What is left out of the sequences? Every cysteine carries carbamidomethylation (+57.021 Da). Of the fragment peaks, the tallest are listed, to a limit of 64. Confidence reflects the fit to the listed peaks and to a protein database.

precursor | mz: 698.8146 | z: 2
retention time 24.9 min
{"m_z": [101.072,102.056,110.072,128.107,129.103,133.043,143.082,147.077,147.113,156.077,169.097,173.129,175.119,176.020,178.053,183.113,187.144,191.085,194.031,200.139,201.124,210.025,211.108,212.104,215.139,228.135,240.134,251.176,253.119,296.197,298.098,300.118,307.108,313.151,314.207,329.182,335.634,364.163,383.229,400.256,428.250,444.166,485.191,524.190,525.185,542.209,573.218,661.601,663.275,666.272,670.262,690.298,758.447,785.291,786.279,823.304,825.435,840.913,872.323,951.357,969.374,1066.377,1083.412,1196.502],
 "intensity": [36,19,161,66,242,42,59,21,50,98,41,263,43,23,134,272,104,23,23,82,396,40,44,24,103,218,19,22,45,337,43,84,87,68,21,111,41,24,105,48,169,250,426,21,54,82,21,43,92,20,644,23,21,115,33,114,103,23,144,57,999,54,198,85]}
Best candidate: VTLNPSDPEHCQ (0.99)
Modifications: only the fixed ones
Molecular formula: C57H89N17O22S
Monoisotopic mass: 1395.6089 Da
Share of listed intensity explained: 78%
Backbone bonds with an ion: 9 of 11
Source protein: von Willebrand factor (VWF, P04275)
Order not fixed by the main ion series: V1-T2, P8-E9
Interpreted peaks:
y1	147.08
y2	307.11
y3	444.17
y5	670.26
y6	785.29
y7	872.32
y8	969.37
y8(2+)	485.19
y9	1083.41
y9(2+)	542.21
y10	1196.50
b2	201.12
b3	314.21
b4	428.25
y8-H2O	951.36
b2-H2O	183.11
b3-H2O	296.20
a2	173.13
a4	400.26
precursor-NH3(2+)	690.30
int(TL-CO)	187.14
int(LN-CO)	200.14
int(NP)	212.10
int(TL)	215.14
int(LN)	228.14
int(HC)	298.10
int(PSD)	300.12
int(TLN)	329.18
int(PEH)	364.16
int(PEHC)	524.19
int(PSDPEH)	663.28
immonium Q	101.07
immonium E	102.06
immonium H	110.07
immonium C(cam)	133.04

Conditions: Source species: Homo sapiens. Recorded for this sample: strain: HUVEC; material: endothelial cell lysate immunoprecipitate; treatment: VEGF; time: 60 min; extract: control IP (mouse IgG); method: nanoLC-MS/MS Q Exactive, label-free DDA. Fragmentation mode: HCD.